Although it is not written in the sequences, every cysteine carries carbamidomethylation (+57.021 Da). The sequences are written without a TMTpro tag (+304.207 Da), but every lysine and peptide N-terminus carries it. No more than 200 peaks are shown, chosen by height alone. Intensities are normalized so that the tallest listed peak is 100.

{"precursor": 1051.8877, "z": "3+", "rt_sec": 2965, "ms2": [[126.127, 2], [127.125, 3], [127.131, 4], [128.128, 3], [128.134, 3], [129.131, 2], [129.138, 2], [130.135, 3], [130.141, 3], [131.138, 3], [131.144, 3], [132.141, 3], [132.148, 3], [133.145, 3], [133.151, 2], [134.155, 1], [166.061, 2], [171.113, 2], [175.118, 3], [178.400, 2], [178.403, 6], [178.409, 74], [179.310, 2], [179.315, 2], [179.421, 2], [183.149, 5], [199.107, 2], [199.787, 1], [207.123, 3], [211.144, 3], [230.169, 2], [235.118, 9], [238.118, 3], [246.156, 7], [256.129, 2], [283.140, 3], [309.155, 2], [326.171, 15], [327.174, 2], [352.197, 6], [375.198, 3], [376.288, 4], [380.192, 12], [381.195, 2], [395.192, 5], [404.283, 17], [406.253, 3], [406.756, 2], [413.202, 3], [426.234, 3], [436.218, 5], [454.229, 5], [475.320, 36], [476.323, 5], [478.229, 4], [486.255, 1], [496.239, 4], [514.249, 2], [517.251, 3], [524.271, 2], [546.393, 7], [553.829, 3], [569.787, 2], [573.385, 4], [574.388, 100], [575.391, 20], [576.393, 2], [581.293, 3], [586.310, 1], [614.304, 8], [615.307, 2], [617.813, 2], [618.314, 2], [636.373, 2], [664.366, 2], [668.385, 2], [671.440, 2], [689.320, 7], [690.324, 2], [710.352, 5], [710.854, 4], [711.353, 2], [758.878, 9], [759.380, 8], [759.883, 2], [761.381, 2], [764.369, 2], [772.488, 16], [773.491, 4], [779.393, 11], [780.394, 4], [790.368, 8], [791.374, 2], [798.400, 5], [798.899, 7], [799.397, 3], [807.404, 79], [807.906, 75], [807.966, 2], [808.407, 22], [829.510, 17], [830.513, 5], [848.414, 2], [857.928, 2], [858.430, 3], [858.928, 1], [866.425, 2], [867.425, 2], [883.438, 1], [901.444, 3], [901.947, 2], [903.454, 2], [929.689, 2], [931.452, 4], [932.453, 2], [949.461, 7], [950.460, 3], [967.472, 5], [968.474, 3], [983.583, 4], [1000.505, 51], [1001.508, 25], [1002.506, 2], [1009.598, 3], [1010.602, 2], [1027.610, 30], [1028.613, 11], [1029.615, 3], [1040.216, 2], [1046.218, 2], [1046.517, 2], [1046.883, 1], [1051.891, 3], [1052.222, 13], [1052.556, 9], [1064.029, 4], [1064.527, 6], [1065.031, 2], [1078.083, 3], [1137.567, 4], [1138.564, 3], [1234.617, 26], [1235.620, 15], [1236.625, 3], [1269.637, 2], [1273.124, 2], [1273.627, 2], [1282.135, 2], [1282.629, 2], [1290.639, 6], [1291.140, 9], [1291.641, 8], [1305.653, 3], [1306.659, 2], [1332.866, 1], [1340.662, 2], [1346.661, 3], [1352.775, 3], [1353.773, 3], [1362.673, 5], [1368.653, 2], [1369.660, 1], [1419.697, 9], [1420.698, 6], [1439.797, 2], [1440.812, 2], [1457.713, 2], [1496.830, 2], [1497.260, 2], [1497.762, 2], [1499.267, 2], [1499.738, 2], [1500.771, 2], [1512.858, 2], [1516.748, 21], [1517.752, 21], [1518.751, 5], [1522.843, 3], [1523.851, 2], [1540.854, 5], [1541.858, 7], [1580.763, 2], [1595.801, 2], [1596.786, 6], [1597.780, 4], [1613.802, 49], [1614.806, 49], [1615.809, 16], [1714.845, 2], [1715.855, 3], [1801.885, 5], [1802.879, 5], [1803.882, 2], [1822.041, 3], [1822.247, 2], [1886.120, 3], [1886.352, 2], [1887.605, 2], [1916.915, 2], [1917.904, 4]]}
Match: VAVPTGPTPLDSTPPGGAPHPLTGQEEAR
ID confidence: 0.99
Mods: only the fixed ones; Chemical formula: C132[13C]7H222N36[15N]2O45; Mass error: -0.4 ppm; Explained intensity: 79%; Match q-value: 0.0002; Protein: Ubiquitin carboxyl-terminal hydrolase 19 (USP19, O94966); Taxon: Homo sapiens; Precursor neutral mass: 3152.641 Da; Order not fixed by the main ion series: P7-T8, P9-L10, G24-E26
Labelled peaks: tag reporter 126.127, tag reporter 127.125, tag reporter 127.131, tag reporter 128.128, tag reporter 128.134, tag reporter 129.131, tag reporter 129.138, tag reporter 130.135, tag reporter 130.141, tag reporter 131.138, tag reporter 131.144, tag reporter 132.141, tag reporter 132.148, tag reporter 133.145, tag reporter 133.151, tag reporter 134.155, internal AV 171.113, y1+ 175.118, internal PL-CO 183.149, internal PT 199.107, internal PH-CO 207.123, internal PL 211.144, internal PH 235.118, internal PTG-H2O 238.118, y2+ 246.156, internal PTG 256.129, internal PGGA 283.140, internal PPGG 309.155, internal PLD 326.171, internal PLD M+1 327.174, y3+ 375.198, a1+ 376.288, internal PPGGA 380.192, internal PPGGA M+1 381.195, b1+ 404.283, internal PLDS 413.202, internal PTGPT 454.229, b2+ 475.320, b2+ M+1 476.323, internal PLDST 514.249, internal PGGAPH 517.251, internal PTPLD 524.271, a3+ 546.393, b3+ 574.388, b3+ M+1 575.391, b3+ M+2 576.393, y11++ 617.813, y11++ M+1 618.314, b4+ 671.440, y6+ 689.320, y6+ M+1 690.324, y14++ 710.352, y14++ M+1 710.854, y14++ M+2 711.353, y15++ 758.878, y15++ M+1 759.380, y15++ M+2 759.883, b5+ 772.488, b5+ M+1 773.491, y7+ 790.368, y7+ M+1 791.374, y16-H2O++ 798.400, y16-NH3++ 798.899, y16-NH3++ M+1 799.397, y16++ 807.404, y16++ M+1 807.906, y16++ M+2 808.407, b6+ 829.510, b6+ M+1 830.513, y17++ 857.928, y17++ M+1 858.430, y17++ M+2 858.928, y18++ 901.444, y18++ M+1 901.947, y8+ 903.454, y9+ 1000.505, y9+ M+1 1001.508, y9+ M+2 1002.506, b8-H2O+ 1009.598, b8-H2O+ M+1 1010.602, b8+ 1027.610, b8+ M+1 1028.613, b8+ M+2 1029.615, precursor-NH3+++ 1046.218, precursor+++ 1051.891, y21++ 1064.029, y21++ M+1 1064.527, y21++ M+2 1065.031, y10+ 1137.567, y10+ M+1 1138.564, y11+ 1234.617, y11+ M+1 1235.620, y11+ M+2 1236.625, y26-NH3++ 1282.135, y26-NH3++ M+1 1282.629, y26++ 1290.639, y26++ M+1 1291.140, y26++ M+2 1291.641, y12+ 1305.653, y12+ M+1 1306.659, b11+ 1352.775, b11+ M+1 1353.773, y13+ 1362.673, y14+ 1419.697, y14+ M+1 1420.698, b12+ 1439.797, b12+ M+1 1440.812, a13+ 1512.858, y15+ 1516.748, y15+ M+1 1517.752, y15+ M+2 1518.751, b13-H2O+ 1522.843, b13-H2O+ M+1 1523.851, b13+ 1540.854, b13+ M+1 1541.858, y16-H2O+ 1595.801, y16-NH3+ 1596.786, y16-NH3+ M+1 1597.780, y16+ 1613.802, y16+ M+1 1614.806, y16+ M+2 1615.809, y17+ 1714.845, y17+ M+1 1715.855, y18+ 1801.885, y18+ M+1 1802.879, y18+ M+2 1803.882, y19+ 1916.915

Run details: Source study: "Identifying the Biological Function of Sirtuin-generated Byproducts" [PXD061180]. The material is from Homo sapiens. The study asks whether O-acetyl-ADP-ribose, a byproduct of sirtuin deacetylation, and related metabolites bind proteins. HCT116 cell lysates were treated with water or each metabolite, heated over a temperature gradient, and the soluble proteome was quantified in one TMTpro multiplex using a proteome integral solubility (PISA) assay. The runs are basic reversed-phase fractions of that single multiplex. Conditions of this sample: strain: HCT116; material: cell lysate; extract: soluble fraction after 48-58 °C heat gradient; multiplexed treatments: water control, O-acetyl-ADP-ribose, ADP-ribose, nicotinamide, NAD, AMP (1 mM each). Digestion protease: trypsin. These are HCD spectra acquired on Orbitrap Fusion Lumos.